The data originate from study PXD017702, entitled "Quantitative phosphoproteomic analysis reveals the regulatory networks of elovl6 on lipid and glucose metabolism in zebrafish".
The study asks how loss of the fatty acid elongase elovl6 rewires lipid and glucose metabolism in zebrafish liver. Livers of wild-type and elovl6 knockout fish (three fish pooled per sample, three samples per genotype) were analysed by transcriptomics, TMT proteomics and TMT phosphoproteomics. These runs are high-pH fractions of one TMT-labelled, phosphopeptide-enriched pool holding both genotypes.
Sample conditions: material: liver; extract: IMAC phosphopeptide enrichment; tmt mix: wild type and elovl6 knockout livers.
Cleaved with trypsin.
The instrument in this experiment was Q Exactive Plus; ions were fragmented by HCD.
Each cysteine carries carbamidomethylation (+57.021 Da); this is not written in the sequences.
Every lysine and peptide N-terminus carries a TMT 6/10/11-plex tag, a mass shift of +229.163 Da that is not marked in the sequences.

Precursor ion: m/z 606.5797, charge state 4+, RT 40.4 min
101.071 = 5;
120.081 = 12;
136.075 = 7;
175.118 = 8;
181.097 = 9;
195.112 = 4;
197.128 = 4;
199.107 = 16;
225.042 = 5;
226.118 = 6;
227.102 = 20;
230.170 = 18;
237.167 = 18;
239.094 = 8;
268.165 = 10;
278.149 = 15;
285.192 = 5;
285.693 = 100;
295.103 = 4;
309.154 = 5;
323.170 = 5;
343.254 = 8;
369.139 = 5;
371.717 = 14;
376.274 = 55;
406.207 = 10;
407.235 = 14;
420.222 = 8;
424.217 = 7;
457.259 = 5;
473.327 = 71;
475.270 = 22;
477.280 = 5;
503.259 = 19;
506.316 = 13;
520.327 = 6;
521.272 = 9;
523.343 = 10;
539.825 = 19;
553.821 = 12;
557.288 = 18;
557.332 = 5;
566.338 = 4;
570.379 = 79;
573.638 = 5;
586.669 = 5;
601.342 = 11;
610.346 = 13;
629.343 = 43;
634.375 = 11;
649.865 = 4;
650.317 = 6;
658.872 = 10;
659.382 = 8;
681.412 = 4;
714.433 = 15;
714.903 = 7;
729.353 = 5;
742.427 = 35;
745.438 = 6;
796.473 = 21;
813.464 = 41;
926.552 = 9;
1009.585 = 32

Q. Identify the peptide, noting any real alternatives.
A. GSTPGLALT[+79.9663]PPPQTPEPPK
Confidence: good, 95%

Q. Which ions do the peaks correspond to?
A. 101.071 -> imm(Q) | 181.097 -> internal TP-H2O | 195.112 -> internal PP | 199.107 -> internal TP | 226.118 -> internal PQ | 227.102 -> internal PE | 230.170 -> whole tag | 237.167 -> y2^2 | 268.165 -> internal PGL | 285.693 -> y3^2 | 295.103 -> internal LT[+79.9663] | 323.170 -> internal PPQ | 376.274 -> y1 | 420.222 -> internal PPPQ | 424.217 -> internal PPQT | 457.259 -> b3-H2O | 473.327 -> y2 | 475.270 -> b3 | 521.272 -> internal PPPQT | 570.379 -> y3 | 601.342 -> y9-H2O^2 | 610.346 -> y9^2 | 629.343 -> b5 | 649.865 -> y10-H2O^2 | 650.317 -> internal PPQTPE | 658.872 -> y10^2 | 681.412 -> y4-H2O | 714.433 -> a6 | 742.427 -> b6 | 796.473 -> y5 | 813.464 -> b7 | 926.552 -> b8 | 1009.585 -> b9-H3PO4

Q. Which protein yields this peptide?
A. Uncharacterized protein isoform X1 (g3bp2b, A0AC58IJB4), residues 241 to 259.

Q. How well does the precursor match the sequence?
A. Since the calculated m/z is 606.5801, the error works out to -0.7 ppm.

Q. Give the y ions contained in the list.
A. y1, y2, y3, y5, y9 and y10.